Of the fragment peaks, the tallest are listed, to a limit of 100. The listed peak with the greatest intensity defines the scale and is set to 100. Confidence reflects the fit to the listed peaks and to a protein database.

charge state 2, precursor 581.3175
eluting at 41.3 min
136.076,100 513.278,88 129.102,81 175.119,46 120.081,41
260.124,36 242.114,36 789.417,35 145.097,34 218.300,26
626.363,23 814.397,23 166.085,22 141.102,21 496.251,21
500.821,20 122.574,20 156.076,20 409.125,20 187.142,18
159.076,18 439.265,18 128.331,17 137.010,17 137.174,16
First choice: TGTLYIPPGSR
Confidence: 99%
Not ruled out: -
PTMs: none | Calculated mass: 1160.6190 Da | Error: +1.3 ppm | Explained intensity: 49% | Cleavages seen: 6 of 10 | Measured neutral mass: 1160.620 Da | Specificity: one end was not made by the enzyme
Ions assigned:
Y immonium	136.076
b2	159.076
y1	175.119
b3-H2O	242.114
b3	260.124
y5-NH3	496.251
y5	513.278
y6	626.363
y7	789.417

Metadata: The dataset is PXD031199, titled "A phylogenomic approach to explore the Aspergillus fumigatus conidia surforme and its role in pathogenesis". Sample details: material: conidial surface peptides (trypsin shaving); medium: potato dextrose agar. Proteins were subjected to digestion with trypsin. Acquired on Q Exactive HF.